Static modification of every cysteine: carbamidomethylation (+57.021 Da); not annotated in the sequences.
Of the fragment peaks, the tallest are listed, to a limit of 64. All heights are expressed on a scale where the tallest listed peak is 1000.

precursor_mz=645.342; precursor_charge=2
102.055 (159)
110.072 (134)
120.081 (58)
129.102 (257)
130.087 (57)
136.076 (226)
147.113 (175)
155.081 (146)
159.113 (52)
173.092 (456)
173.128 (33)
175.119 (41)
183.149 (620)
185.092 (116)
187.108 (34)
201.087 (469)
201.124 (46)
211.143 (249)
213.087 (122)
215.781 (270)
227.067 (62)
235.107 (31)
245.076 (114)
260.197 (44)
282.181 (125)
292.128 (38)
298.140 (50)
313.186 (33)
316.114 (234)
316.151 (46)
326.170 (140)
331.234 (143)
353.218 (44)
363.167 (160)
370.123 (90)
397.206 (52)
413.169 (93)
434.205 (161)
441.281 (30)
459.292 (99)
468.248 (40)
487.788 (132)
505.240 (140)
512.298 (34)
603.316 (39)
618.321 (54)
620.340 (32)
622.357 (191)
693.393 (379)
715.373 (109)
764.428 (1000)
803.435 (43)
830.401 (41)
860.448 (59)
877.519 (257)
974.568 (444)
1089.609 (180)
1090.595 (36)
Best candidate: AEDPIAAYQAIK
Probability correct: 0.99
Modified residues: none; Molecular formula: C58H92N14O19; Calculated monoisotopic mass: 1288.6663 Da; Matched intensity: 79%; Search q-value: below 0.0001; Protein match: Orotidine 5'-phosphate decarboxylase (pyrF, Q8DTV1); Taxon: Streptococcus mutans; Precursor neutral mass: 1288.669 Da; Order not fixed by the main ion series: A1-E2
Marked peaks: 102.055 [Imm-E] | 129.102 [y1-H2O] | 130.087 [y1-NH3] | 136.076 [Imm-Y] | 147.113 [y1] | 173.092 [a2] | 183.149 [int(PI-CO)] | 185.092 [int(DP-CO)] | 201.087 [b2] | 211.143 [int(PI)] | 213.087 [int(DP)] | 227.067 [int(ED-H2O)] | 235.107 [int(AY)] | 245.076 [int(ED)] | 260.197 [y2] | 282.181 [int(PIA)] | 292.128 [int(YQ)] | 313.186 [int(QAI)] | 316.114 [b3] | 326.170 [int(DPI)] | 331.234 [y3] | 353.218 [int(PIAA)] | 363.167 [int(AYQ)] | 397.206 [int(DPIA)] | 413.169 [b4] | 434.205 [int(AAYQ)] | 441.281 [y4-H2O] | 459.292 [y4] | 487.788 [y9^2] | 622.357 [y5] | 693.393 [y6] | 764.428 [y7] | 877.519 [y8] | 974.568 [y9]

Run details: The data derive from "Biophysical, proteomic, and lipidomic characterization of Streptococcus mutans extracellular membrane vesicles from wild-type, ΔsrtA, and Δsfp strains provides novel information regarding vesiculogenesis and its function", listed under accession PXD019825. Taxon: Streptococcus mutans serotype C. Recorded for this sample: material: cytoplasmic membrane; medium: Terleckyj defined medium; genotype: sfp deletion. The proteins were cleaved with trypsin. Instrument for these spectra: Q Exactive HF.